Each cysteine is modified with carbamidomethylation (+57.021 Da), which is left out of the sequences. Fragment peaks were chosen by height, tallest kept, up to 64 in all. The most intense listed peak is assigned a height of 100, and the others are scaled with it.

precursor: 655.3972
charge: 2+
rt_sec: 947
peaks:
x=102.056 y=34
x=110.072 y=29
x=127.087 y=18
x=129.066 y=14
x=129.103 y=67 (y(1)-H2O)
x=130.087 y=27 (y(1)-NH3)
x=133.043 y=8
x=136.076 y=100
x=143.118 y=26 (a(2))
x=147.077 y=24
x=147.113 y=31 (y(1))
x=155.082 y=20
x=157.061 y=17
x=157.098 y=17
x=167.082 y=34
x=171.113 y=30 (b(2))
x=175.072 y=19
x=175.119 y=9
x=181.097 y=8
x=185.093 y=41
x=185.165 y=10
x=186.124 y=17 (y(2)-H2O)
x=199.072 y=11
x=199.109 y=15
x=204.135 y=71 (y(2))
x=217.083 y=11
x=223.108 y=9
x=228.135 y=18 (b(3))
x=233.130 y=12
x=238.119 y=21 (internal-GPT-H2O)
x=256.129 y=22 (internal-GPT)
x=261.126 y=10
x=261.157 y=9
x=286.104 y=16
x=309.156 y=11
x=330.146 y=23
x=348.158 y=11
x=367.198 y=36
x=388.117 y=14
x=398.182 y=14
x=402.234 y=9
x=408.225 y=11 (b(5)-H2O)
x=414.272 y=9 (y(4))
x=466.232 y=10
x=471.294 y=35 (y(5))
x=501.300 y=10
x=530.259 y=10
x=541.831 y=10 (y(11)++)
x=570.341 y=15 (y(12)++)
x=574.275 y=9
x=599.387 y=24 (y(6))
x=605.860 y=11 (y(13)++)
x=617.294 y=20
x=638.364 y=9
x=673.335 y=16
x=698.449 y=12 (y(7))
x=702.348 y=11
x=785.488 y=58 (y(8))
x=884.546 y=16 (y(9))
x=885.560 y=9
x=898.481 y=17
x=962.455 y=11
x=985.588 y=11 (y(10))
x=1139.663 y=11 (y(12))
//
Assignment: VAGPTVSVKGPLGK - 99%
Modifications: none
Bond coverage: 12 of 13
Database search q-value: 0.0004
Taxon: Nitrospira moscoviensis
Stretches of unproven order: P11-L12

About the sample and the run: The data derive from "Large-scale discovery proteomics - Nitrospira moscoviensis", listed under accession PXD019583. This sample is of Nitrospira moscoviensis origin. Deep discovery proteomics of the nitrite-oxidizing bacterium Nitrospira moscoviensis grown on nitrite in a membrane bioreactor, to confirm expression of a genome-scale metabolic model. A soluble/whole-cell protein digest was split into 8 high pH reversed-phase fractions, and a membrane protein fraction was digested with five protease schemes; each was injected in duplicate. Experimental condition: strain: M-1; genome: NZ_CP011801.1; material: cells; medium: NOB mineral salts medium with nitrite; setting: membrane bioreactor, steady state; extract: membrane protein fraction (DDM solubilised). enzyme=trypsin. Spectra from Q Exactive.